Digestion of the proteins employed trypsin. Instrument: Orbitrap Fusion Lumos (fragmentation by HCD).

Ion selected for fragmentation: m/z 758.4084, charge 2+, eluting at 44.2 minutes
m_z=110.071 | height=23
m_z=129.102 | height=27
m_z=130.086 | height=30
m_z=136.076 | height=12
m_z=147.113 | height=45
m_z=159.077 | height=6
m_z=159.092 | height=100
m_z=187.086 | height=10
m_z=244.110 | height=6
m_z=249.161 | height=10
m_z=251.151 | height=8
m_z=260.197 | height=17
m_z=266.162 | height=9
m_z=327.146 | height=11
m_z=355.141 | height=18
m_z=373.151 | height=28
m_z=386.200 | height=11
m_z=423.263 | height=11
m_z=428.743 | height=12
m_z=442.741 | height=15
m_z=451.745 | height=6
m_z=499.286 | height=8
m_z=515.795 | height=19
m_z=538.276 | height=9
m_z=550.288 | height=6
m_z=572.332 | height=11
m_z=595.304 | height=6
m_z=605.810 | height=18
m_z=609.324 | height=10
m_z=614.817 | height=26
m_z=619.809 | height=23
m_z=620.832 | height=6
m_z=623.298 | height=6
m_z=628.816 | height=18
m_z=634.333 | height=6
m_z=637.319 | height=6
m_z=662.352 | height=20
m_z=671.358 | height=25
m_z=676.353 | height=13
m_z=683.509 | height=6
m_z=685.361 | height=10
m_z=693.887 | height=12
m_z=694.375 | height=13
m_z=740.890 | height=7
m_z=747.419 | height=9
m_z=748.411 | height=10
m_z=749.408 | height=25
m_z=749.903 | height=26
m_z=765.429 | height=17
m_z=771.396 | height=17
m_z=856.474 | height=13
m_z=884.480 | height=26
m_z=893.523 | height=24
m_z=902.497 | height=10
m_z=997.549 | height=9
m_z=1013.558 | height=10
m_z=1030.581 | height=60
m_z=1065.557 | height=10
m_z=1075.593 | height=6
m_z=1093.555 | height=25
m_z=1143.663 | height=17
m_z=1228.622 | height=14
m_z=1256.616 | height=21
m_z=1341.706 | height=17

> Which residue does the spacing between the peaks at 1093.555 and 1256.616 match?
Gap: 163.061 | Match: tyrosine (Y) | Residue mass: 163.063

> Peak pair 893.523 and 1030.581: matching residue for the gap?
The observed gap, 137.058, agrees with the residue mass of histidine (H), 137.059.

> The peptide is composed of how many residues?
Residue count: 12.

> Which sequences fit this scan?
EGWLHKRGEYIK
Chance of being right: 99%
Next best: none

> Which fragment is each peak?
immonium W (159.09), y8 (1030.58), y1 (147.11), y1-NH3 (130.09), b3 (373.15), y1-H2O (129.10), precursor-H2O++ iso1 (749.90), b9 (1093.56), precursor-H2O++ (749.41), y7 (893.52), b10-H2O++ (619.81), immonium H (110.07), b10 (1256.62), y8++ (515.80), b10++ (628.82), b3-H2O (355.14), y2 (260.20), y9 (1143.66), y6 (765.43), a10 (1228.62), b11-H2O++ (676.35), y11++ (693.89), immonium Y (136.08), y3 (423.26), y9++ (572.33), b11++ (685.36), y5 (609.32), y8-NH3 (1013.56), a9 (1065.56), y6-H2O (747.42), b9-H2O++ (538.28), int HK (266.16), int LH (251.15), a5 (595.30), a2 (159.08), int GW (244.11), b5 (623.30)

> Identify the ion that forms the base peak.
The signal at m/z 159.092 corresponds to immonium W, namely the immonium ion of tryptophan.